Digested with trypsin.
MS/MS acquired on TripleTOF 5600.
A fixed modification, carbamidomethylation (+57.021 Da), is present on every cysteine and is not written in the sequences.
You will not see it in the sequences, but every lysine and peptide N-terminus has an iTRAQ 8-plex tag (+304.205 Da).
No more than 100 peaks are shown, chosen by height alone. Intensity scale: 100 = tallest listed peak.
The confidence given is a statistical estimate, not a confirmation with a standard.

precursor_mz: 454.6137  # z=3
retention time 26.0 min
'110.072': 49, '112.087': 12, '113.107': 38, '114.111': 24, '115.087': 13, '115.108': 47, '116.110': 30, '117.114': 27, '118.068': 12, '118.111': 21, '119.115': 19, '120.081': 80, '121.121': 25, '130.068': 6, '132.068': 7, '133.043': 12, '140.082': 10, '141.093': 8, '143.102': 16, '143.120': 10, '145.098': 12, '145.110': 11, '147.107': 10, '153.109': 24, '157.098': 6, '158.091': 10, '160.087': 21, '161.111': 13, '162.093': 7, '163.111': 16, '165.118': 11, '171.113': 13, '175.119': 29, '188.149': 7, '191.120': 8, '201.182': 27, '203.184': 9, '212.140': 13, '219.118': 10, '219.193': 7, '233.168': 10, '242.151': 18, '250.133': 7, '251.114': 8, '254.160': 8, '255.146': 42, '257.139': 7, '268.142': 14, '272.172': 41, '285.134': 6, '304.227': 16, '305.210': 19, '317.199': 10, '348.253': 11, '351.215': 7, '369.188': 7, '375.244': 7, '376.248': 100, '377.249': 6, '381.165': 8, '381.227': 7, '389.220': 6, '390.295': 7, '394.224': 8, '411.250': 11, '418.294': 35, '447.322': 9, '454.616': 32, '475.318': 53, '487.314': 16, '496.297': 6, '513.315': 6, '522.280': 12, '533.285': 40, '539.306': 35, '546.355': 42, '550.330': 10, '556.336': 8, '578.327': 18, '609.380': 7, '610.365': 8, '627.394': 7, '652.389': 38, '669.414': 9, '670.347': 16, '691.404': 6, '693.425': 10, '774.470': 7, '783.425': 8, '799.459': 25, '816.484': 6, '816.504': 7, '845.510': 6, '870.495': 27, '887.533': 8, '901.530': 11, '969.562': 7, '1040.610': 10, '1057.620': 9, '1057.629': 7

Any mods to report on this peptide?
Negative.

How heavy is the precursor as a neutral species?
The value is 1360.819 Da, the product of (m/z − 1.00728) and 3.

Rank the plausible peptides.
AVAFLQRPR [firm]

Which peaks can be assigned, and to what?
  376.248 b1
  475.318 b2
  115.108 reporter ion
  546.355 b3
  255.146 y2-17
  272.172 y2
  113.107 reporter ion
  652.389 y5-17
  539.306 y4-17
  454.616 p^3
  116.110 reporter ion
  175.119 y1
  870.495 y7-17
  117.114 reporter ion
  121.121 reporter ion
  799.459 y6-17
  114.111 reporter ion
  118.111 reporter ion
  119.115 reporter ion
  112.087 imm. R-17
  348.253 a1
  411.250 y3-17
  693.425 b4
  158.091 y1-17
  447.322 a2
  669.414 y5
  254.160 y2-18
  556.336 y4
  969.562 y8-17
  377.249 b1 iso1
  816.484 y6
  389.220 FLQ internal

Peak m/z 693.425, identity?
The peak at m/z 693.425 belongs to b4, i.e. the first 4 residues (AVAF), charge 1+.

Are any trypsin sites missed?
No missed cleavages.